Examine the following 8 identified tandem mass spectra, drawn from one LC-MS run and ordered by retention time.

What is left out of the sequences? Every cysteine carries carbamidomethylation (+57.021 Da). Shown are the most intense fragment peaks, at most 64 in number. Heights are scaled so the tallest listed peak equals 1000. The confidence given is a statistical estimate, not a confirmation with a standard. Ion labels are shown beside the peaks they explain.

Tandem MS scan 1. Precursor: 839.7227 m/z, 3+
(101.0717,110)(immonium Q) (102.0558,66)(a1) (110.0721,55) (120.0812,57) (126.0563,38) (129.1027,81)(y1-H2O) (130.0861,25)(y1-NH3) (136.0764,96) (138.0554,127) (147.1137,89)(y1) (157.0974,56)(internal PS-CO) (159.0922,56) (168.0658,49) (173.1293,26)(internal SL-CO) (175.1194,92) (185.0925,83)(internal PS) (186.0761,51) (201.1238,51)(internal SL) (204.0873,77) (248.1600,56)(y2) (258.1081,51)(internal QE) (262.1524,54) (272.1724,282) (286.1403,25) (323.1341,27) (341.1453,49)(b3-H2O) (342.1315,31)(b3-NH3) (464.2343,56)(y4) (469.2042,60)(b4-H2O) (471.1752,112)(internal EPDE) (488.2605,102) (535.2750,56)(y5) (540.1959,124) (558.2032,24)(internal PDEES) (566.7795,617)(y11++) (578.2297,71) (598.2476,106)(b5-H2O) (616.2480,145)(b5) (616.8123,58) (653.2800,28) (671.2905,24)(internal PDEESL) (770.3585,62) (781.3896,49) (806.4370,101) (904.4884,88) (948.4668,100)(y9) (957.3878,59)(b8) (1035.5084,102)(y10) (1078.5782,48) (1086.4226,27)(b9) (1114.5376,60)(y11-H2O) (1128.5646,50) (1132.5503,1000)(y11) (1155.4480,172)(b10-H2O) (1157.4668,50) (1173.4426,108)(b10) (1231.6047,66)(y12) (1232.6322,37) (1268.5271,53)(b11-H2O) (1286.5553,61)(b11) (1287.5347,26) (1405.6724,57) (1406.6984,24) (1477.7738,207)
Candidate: ETQQEPDEESLVPSGENLASETK
Confidence in the match: confident
Calculated mass: 2516.1402 Da; Cleavages seen: 12 of 22; Observed mass: 2516.146 Da

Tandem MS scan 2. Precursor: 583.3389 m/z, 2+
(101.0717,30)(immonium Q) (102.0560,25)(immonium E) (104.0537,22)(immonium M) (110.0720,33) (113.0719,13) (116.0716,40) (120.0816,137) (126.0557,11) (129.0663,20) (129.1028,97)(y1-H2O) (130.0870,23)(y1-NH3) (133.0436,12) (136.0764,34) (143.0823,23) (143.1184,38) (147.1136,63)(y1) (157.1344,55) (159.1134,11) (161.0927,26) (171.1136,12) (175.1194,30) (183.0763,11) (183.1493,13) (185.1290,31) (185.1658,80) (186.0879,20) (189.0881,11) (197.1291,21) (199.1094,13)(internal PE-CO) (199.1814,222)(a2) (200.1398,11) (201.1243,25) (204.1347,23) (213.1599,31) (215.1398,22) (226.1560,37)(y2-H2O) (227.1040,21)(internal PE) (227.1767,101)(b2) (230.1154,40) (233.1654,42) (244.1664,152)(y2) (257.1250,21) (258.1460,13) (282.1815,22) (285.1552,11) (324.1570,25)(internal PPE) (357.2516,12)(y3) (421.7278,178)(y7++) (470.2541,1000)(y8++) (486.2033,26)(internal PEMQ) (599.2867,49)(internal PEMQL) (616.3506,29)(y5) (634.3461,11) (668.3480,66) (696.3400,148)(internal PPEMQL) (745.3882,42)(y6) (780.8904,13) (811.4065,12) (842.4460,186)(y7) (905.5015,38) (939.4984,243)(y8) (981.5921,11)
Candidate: ILPPEMQLPK
Confidence in the match: confident
Calculated mass: 1164.6577 Da; Cleavages seen: 7 of 9; Observed mass: 1164.663 Da

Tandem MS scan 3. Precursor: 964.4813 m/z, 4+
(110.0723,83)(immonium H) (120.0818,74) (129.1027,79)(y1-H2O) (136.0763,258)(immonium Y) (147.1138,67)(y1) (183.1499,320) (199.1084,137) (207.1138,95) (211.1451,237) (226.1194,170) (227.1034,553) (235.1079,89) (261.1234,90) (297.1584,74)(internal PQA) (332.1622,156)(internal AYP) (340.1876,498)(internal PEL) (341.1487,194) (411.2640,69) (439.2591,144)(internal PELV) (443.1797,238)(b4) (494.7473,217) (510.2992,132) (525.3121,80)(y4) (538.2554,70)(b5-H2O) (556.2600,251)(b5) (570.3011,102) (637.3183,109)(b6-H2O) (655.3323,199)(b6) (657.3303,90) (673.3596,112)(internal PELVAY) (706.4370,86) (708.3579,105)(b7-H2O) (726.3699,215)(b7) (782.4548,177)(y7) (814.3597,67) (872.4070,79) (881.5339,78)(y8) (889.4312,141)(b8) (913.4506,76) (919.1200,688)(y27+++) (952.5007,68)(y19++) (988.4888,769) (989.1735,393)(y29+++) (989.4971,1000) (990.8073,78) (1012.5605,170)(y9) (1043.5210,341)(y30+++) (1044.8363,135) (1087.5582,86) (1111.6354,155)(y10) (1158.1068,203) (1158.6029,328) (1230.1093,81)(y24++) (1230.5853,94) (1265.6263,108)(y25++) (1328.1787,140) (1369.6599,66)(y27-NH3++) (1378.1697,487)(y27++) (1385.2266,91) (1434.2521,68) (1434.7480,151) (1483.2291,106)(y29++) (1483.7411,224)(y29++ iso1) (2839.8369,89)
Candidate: DTPELVAYPLPQASSSYMHGGNPSGSVVMVSGLHQLK at M+1
Confidence in the match: fairly confident
Calculated mass: 3852.8815 Da; Cleavages seen: 15 of 36; Observed mass: 3853.896 Da (M+1 peak)

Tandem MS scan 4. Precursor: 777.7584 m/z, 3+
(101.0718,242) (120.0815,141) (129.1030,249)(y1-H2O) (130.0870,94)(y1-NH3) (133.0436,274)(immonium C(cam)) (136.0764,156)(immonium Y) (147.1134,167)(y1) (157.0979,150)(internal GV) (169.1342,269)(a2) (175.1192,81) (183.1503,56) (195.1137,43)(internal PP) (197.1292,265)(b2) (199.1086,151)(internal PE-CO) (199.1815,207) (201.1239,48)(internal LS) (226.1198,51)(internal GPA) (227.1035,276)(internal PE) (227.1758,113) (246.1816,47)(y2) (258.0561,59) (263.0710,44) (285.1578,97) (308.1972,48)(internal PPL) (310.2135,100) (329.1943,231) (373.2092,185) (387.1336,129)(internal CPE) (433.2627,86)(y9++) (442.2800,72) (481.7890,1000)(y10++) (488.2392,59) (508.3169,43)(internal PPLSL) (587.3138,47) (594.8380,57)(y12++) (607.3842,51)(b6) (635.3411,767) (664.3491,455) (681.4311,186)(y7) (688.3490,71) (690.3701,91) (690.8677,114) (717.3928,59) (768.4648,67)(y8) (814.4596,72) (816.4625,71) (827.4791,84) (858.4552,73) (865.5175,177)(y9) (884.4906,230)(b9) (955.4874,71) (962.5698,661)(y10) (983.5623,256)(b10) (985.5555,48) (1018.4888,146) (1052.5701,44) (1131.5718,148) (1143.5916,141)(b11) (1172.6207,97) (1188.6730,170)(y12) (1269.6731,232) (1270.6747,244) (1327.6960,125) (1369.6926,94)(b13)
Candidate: VPPLSLGYGVCPEPPSPGPALVK
Confidence in the match: confident
Calculated mass: 2330.2344 Da; Cleavages seen: 11 of 22; Observed mass: 2330.253 Da

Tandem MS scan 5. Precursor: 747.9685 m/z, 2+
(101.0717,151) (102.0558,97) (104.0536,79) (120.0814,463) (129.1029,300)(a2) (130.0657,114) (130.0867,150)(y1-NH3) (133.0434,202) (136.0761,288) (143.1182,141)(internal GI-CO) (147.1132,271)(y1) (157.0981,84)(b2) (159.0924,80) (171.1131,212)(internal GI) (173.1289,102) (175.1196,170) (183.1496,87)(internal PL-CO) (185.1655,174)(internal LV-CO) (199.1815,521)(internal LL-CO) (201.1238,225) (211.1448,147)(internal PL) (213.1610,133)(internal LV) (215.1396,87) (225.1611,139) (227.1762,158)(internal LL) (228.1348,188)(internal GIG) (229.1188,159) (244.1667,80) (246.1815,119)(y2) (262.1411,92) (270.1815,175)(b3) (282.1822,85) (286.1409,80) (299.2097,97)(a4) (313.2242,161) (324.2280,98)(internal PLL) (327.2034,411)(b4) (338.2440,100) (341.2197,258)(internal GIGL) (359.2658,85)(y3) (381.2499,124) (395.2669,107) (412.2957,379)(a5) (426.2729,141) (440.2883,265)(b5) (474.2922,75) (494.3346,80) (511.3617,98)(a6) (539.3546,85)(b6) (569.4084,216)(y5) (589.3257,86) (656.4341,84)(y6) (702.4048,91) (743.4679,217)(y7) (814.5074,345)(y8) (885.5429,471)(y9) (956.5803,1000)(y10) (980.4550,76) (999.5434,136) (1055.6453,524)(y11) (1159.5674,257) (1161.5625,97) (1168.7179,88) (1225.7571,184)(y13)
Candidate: VGIGLVAAASSPLLVK
Confidence in the match: confident
Calculated mass: 1493.9181 Da; Cleavages seen: 13 of 15; Observed mass: 1493.922 Da

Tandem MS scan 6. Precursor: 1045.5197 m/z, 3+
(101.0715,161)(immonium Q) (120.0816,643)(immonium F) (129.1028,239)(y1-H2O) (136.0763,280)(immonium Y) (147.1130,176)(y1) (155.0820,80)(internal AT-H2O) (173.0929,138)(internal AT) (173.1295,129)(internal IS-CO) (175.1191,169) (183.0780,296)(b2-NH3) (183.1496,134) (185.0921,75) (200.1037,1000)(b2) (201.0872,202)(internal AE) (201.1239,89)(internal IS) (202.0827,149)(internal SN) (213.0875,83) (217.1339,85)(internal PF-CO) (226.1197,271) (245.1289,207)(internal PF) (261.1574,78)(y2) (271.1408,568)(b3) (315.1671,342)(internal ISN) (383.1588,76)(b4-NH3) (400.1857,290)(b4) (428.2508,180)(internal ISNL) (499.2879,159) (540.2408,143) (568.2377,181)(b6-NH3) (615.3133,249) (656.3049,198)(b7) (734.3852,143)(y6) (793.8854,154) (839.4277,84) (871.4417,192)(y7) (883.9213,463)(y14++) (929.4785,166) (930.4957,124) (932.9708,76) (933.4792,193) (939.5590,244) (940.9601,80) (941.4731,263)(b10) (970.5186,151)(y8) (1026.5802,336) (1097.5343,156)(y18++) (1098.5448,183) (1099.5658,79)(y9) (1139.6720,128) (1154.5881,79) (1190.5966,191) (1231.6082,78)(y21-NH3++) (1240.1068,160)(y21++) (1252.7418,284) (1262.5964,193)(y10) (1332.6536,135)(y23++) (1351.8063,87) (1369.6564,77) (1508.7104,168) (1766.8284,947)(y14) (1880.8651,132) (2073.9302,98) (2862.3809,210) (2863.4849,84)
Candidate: AQAEANATAISNLLPFMEYEVHTQLMNK
Confidence in the match: confident
Calculated mass: 3133.5213 Da; Cleavages seen: 14 of 27; Observed mass: 3133.537 Da

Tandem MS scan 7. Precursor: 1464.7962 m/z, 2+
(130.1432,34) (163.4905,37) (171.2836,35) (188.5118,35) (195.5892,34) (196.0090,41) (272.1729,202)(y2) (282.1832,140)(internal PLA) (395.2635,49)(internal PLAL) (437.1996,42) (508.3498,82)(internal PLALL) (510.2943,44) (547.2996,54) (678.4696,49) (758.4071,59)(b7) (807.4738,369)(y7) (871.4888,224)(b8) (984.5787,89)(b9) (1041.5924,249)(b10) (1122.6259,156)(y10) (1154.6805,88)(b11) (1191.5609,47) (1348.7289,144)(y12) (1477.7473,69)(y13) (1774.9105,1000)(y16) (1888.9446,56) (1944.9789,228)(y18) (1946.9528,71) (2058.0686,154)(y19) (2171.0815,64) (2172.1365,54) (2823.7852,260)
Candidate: LFTDPLALLGLPAEEPEPAFPPVLEPR
Confidence in the match: fairly confident
Calculated mass: 2927.5684 Da; Cleavages seen: 10 of 26; Observed mass: 2927.578 Da

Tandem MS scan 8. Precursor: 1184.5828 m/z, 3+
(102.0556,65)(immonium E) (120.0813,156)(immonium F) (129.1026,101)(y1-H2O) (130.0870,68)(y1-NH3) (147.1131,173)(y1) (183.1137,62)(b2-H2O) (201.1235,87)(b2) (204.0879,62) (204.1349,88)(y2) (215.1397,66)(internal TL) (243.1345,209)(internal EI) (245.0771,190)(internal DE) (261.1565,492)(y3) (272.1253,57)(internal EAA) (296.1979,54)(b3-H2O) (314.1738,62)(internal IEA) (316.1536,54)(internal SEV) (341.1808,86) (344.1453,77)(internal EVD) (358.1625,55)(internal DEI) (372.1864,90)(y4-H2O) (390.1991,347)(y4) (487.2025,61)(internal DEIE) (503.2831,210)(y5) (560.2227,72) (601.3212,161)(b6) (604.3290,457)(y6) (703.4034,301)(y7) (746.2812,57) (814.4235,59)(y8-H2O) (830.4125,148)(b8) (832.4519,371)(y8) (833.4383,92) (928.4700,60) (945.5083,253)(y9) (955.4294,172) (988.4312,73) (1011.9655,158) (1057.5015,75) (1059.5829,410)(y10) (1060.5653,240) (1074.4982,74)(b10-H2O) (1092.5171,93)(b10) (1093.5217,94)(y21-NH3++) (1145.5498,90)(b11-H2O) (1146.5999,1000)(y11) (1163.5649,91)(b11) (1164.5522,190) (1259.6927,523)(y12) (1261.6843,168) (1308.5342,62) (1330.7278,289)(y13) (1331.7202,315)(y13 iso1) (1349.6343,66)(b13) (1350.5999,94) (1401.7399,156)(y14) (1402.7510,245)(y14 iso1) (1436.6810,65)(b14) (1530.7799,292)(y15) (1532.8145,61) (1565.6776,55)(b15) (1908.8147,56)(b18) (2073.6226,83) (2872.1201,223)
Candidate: LSLSAETQDFAGESEVDEIEAALSNLEVTLEGGK
Confidence in the match: confident
Calculated mass: 3550.7050 Da; Cleavages seen: 24 of 33; Observed mass: 3550.727 Da

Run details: Origin (species): Homo sapiens. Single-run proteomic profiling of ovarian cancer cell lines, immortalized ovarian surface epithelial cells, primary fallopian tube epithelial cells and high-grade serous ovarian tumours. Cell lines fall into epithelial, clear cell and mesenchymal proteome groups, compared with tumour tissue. Protease used: trypsin. Which fragmentation method? HCD.